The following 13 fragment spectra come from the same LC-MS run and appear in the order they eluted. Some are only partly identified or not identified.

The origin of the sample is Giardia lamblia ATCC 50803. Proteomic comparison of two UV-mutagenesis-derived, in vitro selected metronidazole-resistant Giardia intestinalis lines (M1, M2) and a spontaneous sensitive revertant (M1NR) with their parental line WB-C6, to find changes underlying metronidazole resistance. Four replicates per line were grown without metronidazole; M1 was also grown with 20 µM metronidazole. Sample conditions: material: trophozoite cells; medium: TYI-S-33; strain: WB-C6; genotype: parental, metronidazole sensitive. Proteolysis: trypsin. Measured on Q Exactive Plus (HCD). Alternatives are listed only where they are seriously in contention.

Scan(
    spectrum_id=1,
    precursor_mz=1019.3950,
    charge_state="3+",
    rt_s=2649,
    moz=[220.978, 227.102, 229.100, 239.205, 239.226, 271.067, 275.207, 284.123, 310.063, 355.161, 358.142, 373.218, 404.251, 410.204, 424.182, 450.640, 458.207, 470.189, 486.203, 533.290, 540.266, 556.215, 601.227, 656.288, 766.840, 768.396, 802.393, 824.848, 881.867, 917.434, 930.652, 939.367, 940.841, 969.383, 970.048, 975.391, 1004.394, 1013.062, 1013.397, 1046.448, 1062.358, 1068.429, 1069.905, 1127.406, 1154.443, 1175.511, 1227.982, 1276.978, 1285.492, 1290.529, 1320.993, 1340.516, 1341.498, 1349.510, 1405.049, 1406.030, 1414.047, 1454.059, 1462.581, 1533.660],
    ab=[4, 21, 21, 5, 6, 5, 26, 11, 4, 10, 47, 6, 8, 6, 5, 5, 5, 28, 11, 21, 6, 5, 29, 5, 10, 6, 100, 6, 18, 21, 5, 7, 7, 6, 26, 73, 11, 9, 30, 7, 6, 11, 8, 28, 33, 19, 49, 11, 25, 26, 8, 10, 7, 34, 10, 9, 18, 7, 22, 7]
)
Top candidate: MPEGADFGDEEDDDNKDEEDGPDEEKK with an M+1 precursor
Assignment confidence: 99%
Lower-ranked matches: none in contention
Bond coverage: 19 of 26; Protein: Wos2 protein (GL50803_0010429, A8BM82)
Explained peaks: 227.102 (PE internal); 229.100 (b2); 275.207 (y2); 284.123 (PEG internal); 355.161 (PEGA internal); 358.142 (b3); 404.251 (y3); 458.207 (a5); 470.189 (PEGAD internal); 486.203 (b5); 533.290 (y4); 601.227 (b6); 766.840 (y13++); 802.393 (y7); 881.867 (y15++); 917.434 (y8); 939.367 (y16++); 940.841 (b17++); 1013.062 (parent-H2O+++); 1013.397 (parent-NH3+++); 1046.448 (y9); 1068.429 (y18++); 1127.406 (b20++); 1154.443 (y20++); 1175.511 (y10); 1227.982 (y21++); 1276.978 (y22-NH3++); 1285.492 (y22++); 1290.529 (y11); 1320.993 (y23++); 1340.516 (y24-H2O++); 1349.510 (y24++); 1405.049 (y25-H2O++); 1414.047 (y25++); 1454.059 (y26-NH3++); 1462.581 (y26++)

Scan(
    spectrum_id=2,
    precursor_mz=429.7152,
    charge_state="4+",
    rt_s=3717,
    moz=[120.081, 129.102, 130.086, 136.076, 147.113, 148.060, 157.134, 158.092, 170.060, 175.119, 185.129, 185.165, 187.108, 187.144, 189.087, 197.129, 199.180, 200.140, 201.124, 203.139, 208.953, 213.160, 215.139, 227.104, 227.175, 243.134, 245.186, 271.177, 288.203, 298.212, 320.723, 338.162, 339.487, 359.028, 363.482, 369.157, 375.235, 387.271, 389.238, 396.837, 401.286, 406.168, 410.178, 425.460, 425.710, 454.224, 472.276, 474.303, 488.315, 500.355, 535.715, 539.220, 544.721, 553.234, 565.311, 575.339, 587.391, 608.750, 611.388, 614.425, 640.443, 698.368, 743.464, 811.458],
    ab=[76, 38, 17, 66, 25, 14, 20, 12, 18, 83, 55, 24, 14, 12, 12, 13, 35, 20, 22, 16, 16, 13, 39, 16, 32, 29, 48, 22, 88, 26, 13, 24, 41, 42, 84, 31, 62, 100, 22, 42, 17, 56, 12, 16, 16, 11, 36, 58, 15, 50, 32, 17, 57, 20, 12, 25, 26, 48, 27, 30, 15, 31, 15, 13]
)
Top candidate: HSNAELVSPDQIVLR, carrying a calcium ion in place of two protons (+37.947 Da) at an undetermined site
Assignment confidence: 90%
Lower-ranked matches: none in contention
Protein: Uncharacterized protein (GL50803_0021628, A8BHN6)
Explained peaks: 158.092 (y1-NH3); 175.119 (y1); 271.177 (y2-NH3); 288.203 (y2); 387.271 (y3); 410.178 (b4); 425.460 (parent-NH3++++); 425.710 (parent-NH3++++ M+1); 500.355 (y4); 535.715 (b10-H2O++); 539.220 (b5); 544.721 (b10++); 608.750 (b11++); 611.388 (y5-NH3)

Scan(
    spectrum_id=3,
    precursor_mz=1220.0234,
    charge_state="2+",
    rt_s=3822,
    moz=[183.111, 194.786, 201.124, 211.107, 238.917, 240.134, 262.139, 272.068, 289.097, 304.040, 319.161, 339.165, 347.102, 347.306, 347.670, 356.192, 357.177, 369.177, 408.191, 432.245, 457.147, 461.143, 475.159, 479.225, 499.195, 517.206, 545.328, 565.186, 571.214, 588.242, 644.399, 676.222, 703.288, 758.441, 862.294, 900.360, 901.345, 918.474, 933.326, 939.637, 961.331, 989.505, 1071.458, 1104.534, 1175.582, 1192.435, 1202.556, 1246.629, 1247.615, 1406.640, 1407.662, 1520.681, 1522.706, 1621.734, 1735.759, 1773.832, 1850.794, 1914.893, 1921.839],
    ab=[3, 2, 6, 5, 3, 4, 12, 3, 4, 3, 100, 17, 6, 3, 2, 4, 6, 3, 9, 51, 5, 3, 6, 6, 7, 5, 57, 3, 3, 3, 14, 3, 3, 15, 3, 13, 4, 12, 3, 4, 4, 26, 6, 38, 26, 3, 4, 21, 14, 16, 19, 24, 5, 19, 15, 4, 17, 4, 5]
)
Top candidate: EVQC[+57.0215]ADNTNC[+57.0215]AADAC[+57.0215]NVLIGDK with an M+1 precursor
Assignment confidence: 99%
Lower-ranked matches: none in contention
Bond coverage: 18 of 21; Protein: VSP (GL50803_00111933, A8BUU6)
Explained peaks: 201.124 (a2); 211.107 (b2-H2O); 262.139 (y2); 289.097 (QC[+57.0215] internal); 319.161 (y3); 339.165 (b3-H2O); 347.102 (C[+57.0215]AD internal); 357.177 (b3); 432.245 (y4); 461.143 (C[+57.0215]ADN internal); 475.159 (QC[+57.0215]AD internal); 499.195 (b4-H2O); 517.206 (b4); 545.328 (y5); 571.214 (b5-NH3); 588.242 (b5); 644.399 (y6); 758.441 (y7); 900.360 (b8-H2O); 901.345 (b8-NH3); 918.474 (y8); 989.505 (y9); 1104.534 (y10); 1175.582 (y11); 1192.435 (b10); 1406.640 (y13); 1520.681 (y14); 1621.734 (y15); 1735.759 (y16); 1850.794 (y17); 1921.839 (y18)

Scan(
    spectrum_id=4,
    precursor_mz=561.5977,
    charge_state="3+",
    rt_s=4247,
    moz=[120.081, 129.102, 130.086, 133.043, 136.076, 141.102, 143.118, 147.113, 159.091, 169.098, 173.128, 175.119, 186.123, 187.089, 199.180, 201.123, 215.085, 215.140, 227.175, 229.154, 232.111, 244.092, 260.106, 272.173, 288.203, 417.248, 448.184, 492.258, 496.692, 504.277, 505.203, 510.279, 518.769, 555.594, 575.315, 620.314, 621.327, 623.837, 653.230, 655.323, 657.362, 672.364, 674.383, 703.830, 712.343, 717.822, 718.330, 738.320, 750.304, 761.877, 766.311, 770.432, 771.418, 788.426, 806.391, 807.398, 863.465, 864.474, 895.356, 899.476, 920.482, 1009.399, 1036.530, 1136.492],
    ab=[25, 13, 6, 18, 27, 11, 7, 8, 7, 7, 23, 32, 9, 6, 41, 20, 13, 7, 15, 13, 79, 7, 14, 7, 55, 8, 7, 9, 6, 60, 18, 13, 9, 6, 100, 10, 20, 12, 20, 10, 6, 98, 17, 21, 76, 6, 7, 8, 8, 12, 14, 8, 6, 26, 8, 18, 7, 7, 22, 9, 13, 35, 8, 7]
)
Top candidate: C[+57.0215]VNEQLENVASEIR, carrying a sodium ion in place of a proton (+21.982 Da) at an undetermined site
Assignment confidence: 90%
Lower-ranked matches: none in contention
Explained peaks: 133.043 (a1); 175.119 (y1); 232.111 (a2); 244.092 (EN internal); 260.106 (b2); 288.203 (y2); 417.248 (y3); 504.277 (y4); 555.594 (parent-H2O+++); 575.315 (y5); 653.230 (b5); 655.323 (y11++); 657.362 (y6-NH3); 674.383 (y6); 703.830 (y12-NH3++); 712.343 (y12++); 738.320 (a6); 761.877 (y13++); 766.311 (b6); 788.426 (y7); 895.356 (b7); 1009.399 (b8)

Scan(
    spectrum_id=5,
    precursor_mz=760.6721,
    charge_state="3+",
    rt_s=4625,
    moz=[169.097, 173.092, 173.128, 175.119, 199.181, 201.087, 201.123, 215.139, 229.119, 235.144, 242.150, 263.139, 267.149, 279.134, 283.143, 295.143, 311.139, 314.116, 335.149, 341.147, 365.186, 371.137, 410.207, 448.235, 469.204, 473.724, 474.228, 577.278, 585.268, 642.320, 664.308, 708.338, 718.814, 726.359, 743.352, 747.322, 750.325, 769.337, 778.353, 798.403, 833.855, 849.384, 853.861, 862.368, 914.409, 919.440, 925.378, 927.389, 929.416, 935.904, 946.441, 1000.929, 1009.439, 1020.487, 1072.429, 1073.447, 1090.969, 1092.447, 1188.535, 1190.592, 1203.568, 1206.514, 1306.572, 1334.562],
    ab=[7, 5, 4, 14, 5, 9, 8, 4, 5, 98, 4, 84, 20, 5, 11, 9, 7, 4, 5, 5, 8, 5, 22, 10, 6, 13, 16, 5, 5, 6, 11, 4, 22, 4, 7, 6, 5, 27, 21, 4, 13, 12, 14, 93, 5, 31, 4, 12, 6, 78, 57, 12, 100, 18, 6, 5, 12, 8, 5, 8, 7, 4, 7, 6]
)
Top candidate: VYFFGETPENQPANSELC[+57.0215]R, carrying a sodium ion in place of a proton (+21.982 Da) at an undetermined site
Assignment confidence: 90%
Lower-ranked matches: none in contention
Explained peaks: 169.097 (PA internal); 175.119 (y1); 235.144 (a2); 263.139 (b2); 267.149 (FF-CO internal); 283.143 (YF-CO internal); 295.143 (FF internal); 311.139 (YF internal); 335.149 (y2); 410.207 (b3); 448.235 (y3); 473.724 (y8++); 577.278 (y4); 664.308 (y5); 718.814 (y12++); 769.337 (y13++); 778.353 (y6); 833.855 (y14++); 849.384 (y7); 853.861 (y15-NH3++); 862.368 (y15++); 927.389 (y16-NH3++); 929.416 (y8-NH3); 935.904 (y16++); 946.441 (y8); 1000.929 (y17-NH3++); 1009.439 (y17++); 1090.969 (y18++); 1188.535 (y10); 1206.514 (b10); 1306.572 (a11); 1334.562 (b11)

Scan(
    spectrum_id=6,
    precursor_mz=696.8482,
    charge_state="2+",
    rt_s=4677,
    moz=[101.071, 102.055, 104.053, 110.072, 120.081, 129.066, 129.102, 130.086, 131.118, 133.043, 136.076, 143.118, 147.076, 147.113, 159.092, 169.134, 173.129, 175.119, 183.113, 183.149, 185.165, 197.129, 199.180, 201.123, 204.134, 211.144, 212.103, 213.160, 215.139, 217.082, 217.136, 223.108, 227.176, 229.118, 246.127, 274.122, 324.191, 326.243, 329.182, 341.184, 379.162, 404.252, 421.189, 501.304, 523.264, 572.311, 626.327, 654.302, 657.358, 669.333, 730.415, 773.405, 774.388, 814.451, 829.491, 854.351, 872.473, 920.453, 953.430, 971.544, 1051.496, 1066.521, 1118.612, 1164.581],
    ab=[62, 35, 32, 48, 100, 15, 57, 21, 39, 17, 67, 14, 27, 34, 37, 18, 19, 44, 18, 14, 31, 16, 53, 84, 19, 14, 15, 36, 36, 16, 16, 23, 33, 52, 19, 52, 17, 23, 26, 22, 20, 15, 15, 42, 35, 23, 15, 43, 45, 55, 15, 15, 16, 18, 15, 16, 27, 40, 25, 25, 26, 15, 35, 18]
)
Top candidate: EVLMD[+57.0215]QAMASLK
Assignment confidence: 15%
Lower-ranked matches: EVLMDQAM[+57.0215]ASLK (confidence 15%); other (confidence 70%)
Too few site-determining ions to place the modification firmly.
Explained peaks (top candidate): 101.071 (Imm-Q); 102.055 (a1); 104.053 (Imm-M); 129.102 (y1-H2O); 130.086 (y1-NH3); 147.113 (y1); 201.123 (a2); 229.118 (b2); 324.191 (b3-H2O); 920.453 (y8); 1051.496 (y9); 1164.581 (y10)

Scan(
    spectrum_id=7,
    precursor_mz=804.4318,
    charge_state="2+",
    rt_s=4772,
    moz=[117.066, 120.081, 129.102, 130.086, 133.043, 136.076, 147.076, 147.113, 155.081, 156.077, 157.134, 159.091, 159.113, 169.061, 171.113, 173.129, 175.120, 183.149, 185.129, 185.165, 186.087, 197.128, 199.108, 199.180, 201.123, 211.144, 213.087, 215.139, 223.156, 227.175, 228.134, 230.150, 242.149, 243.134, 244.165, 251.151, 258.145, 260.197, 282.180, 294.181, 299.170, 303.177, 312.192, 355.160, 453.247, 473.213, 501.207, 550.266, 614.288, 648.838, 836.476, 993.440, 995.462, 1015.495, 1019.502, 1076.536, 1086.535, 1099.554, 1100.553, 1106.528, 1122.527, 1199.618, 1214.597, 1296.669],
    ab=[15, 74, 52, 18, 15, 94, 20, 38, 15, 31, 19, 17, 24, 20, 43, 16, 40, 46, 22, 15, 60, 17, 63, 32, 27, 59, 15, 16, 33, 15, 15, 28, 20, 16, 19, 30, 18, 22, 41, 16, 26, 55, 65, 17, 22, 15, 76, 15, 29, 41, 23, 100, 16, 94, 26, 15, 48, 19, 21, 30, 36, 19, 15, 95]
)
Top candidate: TPLPLAPDED[+57.0215]LELK
Assignment confidence: 20%
Lower-ranked matches: TPLPLAPD[+57.0215]EDLELK (confidence 20%); TPLPLAPDE[+57.0215]DLELK (confidence 15%); TPLPLAPDEDLE[+57.0215]LK (confidence 15%); other (confidence 30%)
Too few site-determining ions to place the modification firmly.
Explained peaks (top candidate): 129.102 (y1-H2O); 130.086 (y1-NH3); 147.113 (y1); 171.113 (a2); 199.108 (b2); 260.197 (y2); 282.180 (PLA internal); 294.181 (b3-H2O); 312.192 (b3); 648.838 (y11++); 1015.495 (y8); 1086.535 (y9); 1106.528 (b10); 1199.618 (y10); 1296.669 (y11)

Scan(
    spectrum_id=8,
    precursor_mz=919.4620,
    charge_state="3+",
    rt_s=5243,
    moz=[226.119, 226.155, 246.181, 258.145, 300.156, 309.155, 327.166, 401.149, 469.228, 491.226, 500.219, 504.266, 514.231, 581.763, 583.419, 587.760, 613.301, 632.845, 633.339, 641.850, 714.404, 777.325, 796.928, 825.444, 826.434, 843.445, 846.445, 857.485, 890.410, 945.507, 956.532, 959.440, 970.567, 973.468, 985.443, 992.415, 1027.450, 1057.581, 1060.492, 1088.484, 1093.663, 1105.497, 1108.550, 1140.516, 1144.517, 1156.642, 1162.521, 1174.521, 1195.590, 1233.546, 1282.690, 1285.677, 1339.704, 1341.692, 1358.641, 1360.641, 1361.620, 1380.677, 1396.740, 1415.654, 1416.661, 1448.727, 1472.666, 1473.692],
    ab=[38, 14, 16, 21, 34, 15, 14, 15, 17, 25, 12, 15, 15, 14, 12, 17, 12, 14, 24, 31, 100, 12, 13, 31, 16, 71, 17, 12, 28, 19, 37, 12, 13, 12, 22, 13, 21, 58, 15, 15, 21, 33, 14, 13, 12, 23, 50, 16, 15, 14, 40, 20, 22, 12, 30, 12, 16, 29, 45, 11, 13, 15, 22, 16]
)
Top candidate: IPGMDVGGYSQGPVGGPQTIEPIEEVK with an M+2 precursor
Assignment confidence: 99%
Lower-ranked matches: none in contention
Bond coverage: 14 of 26; Protein: FYVE zinc finger domain-containing protein (GL50803_0016653, A8BDZ8)
Explained peaks: 226.119 (PQ internal); 246.181 (y2); 309.155 (PQT-H2O internal); 327.166 (PQT internal); 401.149 (PGMD internal); 469.228 (EPIE internal); 500.219 (PGMDV internal); 504.266 (y4); 514.231 (b5); 613.301 (b6); 632.845 (y11-H2O++); 633.339 (y11-NH3++); 641.850 (y11++); 714.404 (y6); 796.928 (y15++); 825.444 (y16++); 843.445 (y7); 890.410 (b9); 956.532 (y8); 959.440 (b10-H2O); 1057.581 (y9); 1088.484 (b11-NH3); 1105.497 (b11); 1144.517 (b12-H2O); 1162.521 (b12); 1282.690 (y11); 1339.704 (y12); 1358.641 (b14); 1396.740 (y13); 1415.654 (b15); 1416.661 (b15 M+1); 1472.666 (b16)

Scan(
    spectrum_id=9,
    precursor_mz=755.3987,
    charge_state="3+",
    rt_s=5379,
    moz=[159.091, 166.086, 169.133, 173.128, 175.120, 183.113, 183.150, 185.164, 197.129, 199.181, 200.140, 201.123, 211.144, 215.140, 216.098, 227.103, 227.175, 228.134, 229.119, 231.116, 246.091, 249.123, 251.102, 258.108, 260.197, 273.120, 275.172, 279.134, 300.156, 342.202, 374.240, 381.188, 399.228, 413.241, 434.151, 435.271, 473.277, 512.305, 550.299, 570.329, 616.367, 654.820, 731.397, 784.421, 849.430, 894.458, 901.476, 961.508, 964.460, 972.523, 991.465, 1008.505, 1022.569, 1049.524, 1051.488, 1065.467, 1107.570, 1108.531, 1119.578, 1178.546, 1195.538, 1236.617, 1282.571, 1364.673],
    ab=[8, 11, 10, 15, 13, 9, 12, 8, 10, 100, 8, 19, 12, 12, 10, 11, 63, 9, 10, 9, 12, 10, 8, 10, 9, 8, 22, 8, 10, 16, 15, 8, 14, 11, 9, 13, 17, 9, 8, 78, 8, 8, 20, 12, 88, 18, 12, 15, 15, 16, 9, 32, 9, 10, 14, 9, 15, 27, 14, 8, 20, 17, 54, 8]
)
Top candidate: ILDAVGTNIQEVNYDEIVGAK with an M+3 precursor
Assignment confidence: 99%
Lower-ranked matches: none in contention
Bond coverage: 14 of 20; Protein: AP complex subunit beta (GL50803_0021423, A8B9U8)
Explained peaks: 199.181 (a2); 200.140 (y2-H2O); 201.123 (y2-NH3); 227.175 (b2); 228.134 (AVG internal); 273.120 (GTN internal); 275.172 (y3); 300.156 (LDA internal); 342.202 (b3); 374.240 (y4); 413.241 (b4); 512.305 (b5); 616.367 (y6); 731.397 (y7); 784.421 (b8); 894.458 (y8); 991.465 (y9-NH3); 1008.505 (y9); 1107.570 (y10); 1236.617 (y11); 1364.673 (y12)

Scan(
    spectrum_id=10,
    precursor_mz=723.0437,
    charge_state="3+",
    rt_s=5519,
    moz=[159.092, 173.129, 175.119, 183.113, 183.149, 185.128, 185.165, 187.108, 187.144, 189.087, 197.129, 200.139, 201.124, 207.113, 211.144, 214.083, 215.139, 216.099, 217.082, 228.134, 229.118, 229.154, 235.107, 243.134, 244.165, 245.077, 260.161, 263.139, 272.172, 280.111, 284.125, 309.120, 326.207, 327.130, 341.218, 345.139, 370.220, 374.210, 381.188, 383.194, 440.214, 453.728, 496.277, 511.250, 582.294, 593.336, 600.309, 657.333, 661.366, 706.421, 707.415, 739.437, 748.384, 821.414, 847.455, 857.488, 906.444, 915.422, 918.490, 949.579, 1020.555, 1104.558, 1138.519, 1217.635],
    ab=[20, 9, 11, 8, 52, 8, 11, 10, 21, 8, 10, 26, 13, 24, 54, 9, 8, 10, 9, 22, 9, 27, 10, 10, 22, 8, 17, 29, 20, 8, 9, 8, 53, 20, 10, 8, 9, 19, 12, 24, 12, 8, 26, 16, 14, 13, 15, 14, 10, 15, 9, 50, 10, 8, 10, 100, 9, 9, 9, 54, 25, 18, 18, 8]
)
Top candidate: ESQLAAWESGSAPIPDAVIPK with an M+1 precursor
Assignment confidence: 90%
Lower-ranked matches: none in contention
Bond coverage: 7 of 20; Protein: Helix-turn-helix domain-containing protein (GL50803_002732, A8BZ03)
Explained peaks: 159.092 (Imm-W); 189.087 (a2); 216.099 (GSA internal); 217.082 (b2); 244.165 (y2); 284.125 (PDA internal); 327.130 (b3-H2O); 345.139 (b3); 370.220 (y7++); 383.194 (PDAV internal); 440.214 (b4-H2O); 496.277 (PDAVI internal); 511.250 (b5-H2O); 582.294 (b6-H2O); 600.309 (b6); 739.437 (y7); 915.422 (b8); 949.579 (y9)

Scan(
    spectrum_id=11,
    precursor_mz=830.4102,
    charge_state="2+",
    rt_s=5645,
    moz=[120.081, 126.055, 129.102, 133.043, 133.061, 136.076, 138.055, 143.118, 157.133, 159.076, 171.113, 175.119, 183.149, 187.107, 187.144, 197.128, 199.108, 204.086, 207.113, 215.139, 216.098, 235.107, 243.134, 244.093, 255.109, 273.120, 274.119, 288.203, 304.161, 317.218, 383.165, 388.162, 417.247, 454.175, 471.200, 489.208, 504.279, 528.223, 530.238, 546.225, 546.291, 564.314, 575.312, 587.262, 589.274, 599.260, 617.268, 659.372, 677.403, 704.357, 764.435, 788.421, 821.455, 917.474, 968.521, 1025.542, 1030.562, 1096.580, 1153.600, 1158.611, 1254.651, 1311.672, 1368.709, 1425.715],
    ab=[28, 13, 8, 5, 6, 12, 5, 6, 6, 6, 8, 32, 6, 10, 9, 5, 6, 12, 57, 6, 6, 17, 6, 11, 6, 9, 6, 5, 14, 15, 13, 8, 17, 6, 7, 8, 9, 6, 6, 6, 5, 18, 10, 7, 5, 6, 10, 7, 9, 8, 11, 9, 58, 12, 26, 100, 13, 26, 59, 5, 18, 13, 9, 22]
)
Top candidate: SFGGGTGAGFGSLFLER
Assignment confidence: 99%
Lower-ranked matches: none in contention
Precursor error: +0.3 ppm; Bond coverage: 14 of 16; Protein: Tubulin alpha chain (GL50803_00103676, A8BPC0)
Explained peaks: 120.081 (Imm-F); 159.076 (GT internal); 175.119 (y1); 207.113 (a2); 215.139 (LE-CO internal); 216.098 (GGT internal); 235.107 (b2); 243.134 (LE internal); 273.120 (GGGT internal); 274.119 (b3-H2O); 304.161 (y2); 388.162 (b5-H2O); 417.247 (y3); 489.208 (b6-H2O); 564.314 (y4); 617.268 (b8-H2O); 677.403 (y5); 704.357 (y15-H2O++); 764.435 (y6); 821.455 (y7); 968.521 (y8); 1025.542 (y9); 1096.580 (y10); 1153.600 (y11); 1254.651 (y12); 1311.672 (y13); 1425.715 (y15)

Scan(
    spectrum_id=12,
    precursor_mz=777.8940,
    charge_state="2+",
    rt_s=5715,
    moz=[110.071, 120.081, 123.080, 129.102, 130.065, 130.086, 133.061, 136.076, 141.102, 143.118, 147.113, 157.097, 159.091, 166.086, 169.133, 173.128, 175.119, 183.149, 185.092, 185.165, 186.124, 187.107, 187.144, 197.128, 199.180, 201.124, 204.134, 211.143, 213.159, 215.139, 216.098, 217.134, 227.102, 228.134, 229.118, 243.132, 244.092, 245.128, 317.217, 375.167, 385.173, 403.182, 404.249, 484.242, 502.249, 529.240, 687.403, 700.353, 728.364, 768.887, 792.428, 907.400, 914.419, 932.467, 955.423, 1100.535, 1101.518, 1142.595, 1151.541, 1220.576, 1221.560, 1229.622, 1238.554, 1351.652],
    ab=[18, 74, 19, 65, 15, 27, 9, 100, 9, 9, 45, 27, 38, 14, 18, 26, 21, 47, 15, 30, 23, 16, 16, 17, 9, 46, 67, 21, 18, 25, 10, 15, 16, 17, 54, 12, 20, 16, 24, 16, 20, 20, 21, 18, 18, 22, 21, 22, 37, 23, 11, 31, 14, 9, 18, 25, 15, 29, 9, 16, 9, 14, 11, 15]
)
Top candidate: VGAGGLSVEDLMSLGK with a sodium ion in place of a proton (+21.982 Da) (unlocalised)
Assignment confidence: 90%
Lower-ranked matches: none in contention
Protein: Ribosomal protein P2 (GL50803_0016588, A8BCP0)
Explained peaks: 129.102 (a2); 130.086 (y1-NH3); 147.113 (y1); 157.097 (b2); 186.124 (y2-H2O); 187.107 (y2-NH3); 204.134 (y2); 228.134 (b3); 317.217 (y3); 404.249 (y4); 728.364 (y15++); 768.887 (parent-H2O++); 907.400 (b10); 914.419 (y8); 1100.535 (y10); 1151.541 (b12); 1238.554 (b13); 1351.652 (b14)

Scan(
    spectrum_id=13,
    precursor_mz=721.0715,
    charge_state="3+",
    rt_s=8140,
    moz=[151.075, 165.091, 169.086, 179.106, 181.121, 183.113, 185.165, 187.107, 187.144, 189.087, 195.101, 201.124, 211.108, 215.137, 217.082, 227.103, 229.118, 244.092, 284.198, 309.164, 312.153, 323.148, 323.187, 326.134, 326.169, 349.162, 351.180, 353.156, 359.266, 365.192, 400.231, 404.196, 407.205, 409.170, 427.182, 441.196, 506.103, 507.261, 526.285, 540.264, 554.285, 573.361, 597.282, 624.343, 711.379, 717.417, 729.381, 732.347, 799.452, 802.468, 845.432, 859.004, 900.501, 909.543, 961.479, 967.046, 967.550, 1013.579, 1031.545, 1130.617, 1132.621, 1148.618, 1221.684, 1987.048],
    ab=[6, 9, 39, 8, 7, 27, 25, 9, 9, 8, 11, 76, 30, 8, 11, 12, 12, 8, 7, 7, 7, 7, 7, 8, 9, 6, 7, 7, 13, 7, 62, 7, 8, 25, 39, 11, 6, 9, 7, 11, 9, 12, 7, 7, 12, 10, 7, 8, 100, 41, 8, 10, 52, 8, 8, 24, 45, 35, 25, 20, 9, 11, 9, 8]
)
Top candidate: unassigned